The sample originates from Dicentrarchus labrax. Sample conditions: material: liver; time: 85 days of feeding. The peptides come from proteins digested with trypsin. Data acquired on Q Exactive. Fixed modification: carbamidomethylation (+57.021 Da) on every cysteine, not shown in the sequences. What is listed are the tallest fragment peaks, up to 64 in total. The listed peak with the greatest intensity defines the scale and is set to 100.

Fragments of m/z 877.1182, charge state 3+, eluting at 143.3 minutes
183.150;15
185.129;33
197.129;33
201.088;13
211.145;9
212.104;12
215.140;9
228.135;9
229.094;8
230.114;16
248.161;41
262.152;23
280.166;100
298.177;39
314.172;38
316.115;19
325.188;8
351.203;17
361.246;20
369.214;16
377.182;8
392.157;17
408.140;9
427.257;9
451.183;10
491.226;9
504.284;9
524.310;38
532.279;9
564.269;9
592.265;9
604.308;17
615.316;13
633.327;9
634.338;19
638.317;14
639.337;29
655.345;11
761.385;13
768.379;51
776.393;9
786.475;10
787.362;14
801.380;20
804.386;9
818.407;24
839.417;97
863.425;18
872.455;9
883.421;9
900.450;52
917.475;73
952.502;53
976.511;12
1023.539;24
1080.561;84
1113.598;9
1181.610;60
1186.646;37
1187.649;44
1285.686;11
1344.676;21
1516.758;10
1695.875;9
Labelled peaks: 185.129 = b2, 197.129 = internal VP, 201.088 = internal AE, 212.104 = internal TGA-H2O, 215.140 = internal LT, 228.135 = internal LN, 229.094 = internal NN, 230.114 = internal TGA, 248.161 = y2, 280.166 = internal PVT-H2O, 298.177 = internal PVT, 314.172 = b3, 316.115 = internal AED, 361.246 = y3, 369.214 = internal PVTA, 377.182 = internal NYV, 392.157 = internal NNY, 408.140 = internal EDY, 427.257 = b4, 491.226 = internal NNYV, 524.310 = y4, 532.279 = internal PVTAY, 633.327 = internal PVTAYT, 638.317 = b6-NH3, 639.337 = y5, 655.345 = b6, 768.379 = y6, 801.380 = b7-NH3, 818.407 = b7, 839.417 = y7, 900.450 = b8-NH3, 917.475 = b8, 952.502 = y8, 1023.539 = y9, 1080.561 = y10, 1113.598 = b10, 1181.610 = y11, 1285.686 = b12, 1344.676 = y12, 1516.758 = y14
What it could be:
1. LAELNNYVPVTAYTGALAEDYLTK, 99%
Monoisotopic mass: 2628.3323 Da; Mass error: +0.2 ppm; Matched intensity: 77%; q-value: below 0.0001; Observed mass: 2628.333 Da